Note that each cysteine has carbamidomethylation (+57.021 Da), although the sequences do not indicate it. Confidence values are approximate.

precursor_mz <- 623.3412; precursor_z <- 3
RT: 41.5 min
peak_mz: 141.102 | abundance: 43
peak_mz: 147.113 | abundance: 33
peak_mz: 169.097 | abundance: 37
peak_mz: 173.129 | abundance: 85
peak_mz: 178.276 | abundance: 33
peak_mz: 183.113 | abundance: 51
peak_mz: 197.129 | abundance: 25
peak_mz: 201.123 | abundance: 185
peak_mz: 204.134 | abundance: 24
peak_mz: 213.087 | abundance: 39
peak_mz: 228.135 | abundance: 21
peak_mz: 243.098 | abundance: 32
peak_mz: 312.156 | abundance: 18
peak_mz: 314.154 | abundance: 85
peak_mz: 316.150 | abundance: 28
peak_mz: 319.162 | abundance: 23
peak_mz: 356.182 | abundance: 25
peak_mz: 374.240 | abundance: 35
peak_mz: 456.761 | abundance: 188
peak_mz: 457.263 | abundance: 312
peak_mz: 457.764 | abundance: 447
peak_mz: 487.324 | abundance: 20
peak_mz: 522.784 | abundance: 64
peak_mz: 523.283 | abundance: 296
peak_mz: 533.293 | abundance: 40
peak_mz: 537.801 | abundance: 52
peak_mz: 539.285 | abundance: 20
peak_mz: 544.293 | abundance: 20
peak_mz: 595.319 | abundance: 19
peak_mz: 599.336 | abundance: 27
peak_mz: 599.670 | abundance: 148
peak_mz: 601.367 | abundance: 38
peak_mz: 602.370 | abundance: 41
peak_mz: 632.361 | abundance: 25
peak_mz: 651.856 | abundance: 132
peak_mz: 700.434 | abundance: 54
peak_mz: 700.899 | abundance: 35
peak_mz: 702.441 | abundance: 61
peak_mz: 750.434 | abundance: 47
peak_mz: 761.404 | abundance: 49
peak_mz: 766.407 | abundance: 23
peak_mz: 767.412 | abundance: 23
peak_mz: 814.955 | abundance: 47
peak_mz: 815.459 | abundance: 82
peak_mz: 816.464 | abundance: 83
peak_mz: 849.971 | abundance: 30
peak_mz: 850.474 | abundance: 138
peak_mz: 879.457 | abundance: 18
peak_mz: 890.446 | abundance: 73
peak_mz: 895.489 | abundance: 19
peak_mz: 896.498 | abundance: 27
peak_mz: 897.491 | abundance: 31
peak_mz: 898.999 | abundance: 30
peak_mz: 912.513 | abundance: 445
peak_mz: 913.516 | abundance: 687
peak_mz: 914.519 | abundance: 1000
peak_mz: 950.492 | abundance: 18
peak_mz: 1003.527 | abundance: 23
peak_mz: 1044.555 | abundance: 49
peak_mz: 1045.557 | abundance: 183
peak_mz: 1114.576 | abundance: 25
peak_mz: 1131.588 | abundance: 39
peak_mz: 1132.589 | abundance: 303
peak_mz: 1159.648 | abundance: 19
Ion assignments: 147.113 [y1 +K] | 1159.648 [y10] | 700.899 [y12^2 +QI] | 750.434 [y13^2 +V] | 814.955 [y14^2 +E] | 850.474 [y15^2 +A] | 898.999 [y16^2 +P] | 599.670 [y16^3] | 169.097 [b2 +AP] | 201.123 [y2-NH3] | 141.102 [a2] | 815.459 [y14^2 isotope]
Putative IDs:
1. APAEVQITAEQ[Deamidated]LLREAK, 50%
2. APAEVQ[Deamidated]ITAEQLLREAK, 10%
The doubt is over which residue is modified.
Observed mass: 1867.002 Da

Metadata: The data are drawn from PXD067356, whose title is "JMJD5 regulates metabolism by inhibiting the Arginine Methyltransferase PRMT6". Species in the dataset: Homo sapiens and Mus musculus. The sample: genotype: JMJD5 wild type. Proteins were cut into peptides with trypsin. Fragmentation: HCD; instrument: Orbitrap Fusion Lumos.